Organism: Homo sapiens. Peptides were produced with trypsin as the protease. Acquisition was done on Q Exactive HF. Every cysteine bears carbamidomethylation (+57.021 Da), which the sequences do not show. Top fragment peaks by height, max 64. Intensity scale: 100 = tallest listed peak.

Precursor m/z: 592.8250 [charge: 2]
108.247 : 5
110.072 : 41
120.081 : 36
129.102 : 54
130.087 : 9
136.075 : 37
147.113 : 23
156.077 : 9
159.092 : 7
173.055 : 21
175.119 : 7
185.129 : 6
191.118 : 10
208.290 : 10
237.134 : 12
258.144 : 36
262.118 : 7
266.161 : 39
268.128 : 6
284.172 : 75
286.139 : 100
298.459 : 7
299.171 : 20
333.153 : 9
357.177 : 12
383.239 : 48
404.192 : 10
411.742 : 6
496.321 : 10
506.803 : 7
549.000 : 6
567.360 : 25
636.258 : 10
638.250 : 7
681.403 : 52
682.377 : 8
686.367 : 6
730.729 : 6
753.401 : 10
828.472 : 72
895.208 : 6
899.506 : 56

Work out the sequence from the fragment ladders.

The precursor m/z of 592.8250 at charge 2+ translates to a neutral mass of 1183.635 Da.

From the C-terminus, the y series, with water plus one proton (19.018) as its origin:
y1 147.113: +128.095 = K
y2 284.172: +137.059 = H
y3 383.239: +99.067 = V
y4 496.321: +113.082 = L/I
y5 567.360: +71.039 = A
y6 681.403: +114.043 = N
y7 828.472: +147.069 = F
y8 899.506: +71.034 = A
Last y ion to MH+: 285.14 = perhaps E + R, or V + W (order unknown)

From a start of one proton (1.007), the b ions read from the N-terminal end:
b2 173.055: +172.048 = perhaps D + G (order unknown)
b3 286.139: +113.084 = L/I
b4 357.177: +71.038 = A

From these steps alone: (172.048 Da)LAFNALVHK. Each L may be isoleucine.

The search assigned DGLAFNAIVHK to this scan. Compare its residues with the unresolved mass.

172.048 = DG (calculated 172.048)
Its calculated mass is 1183.635 Da, and the precursor gives 1183.635.

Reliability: 99%
Fragment annotation: 286.139 b3 | 284.172 y2 | 828.472 y7 | 899.506 y8 | 129.102 y1-18 | 681.403 y6 | 383.239 y3 | 110.072 immonium H | 266.161 y2-18 | 258.144 a3 | 120.081 immonium F | 567.360 y5 | 147.113 y1 | 173.055 b2 | 299.171 internal-NAI | 237.134 internal-VH | 357.177 b4 | 496.321 y4 | 404.192 internal-AFNA | 130.087 y1-17 | 333.153 internal-AFN | 506.803 y9^2 | 262.118 internal-FN | 185.129 internal-LA | 268.128 b3-18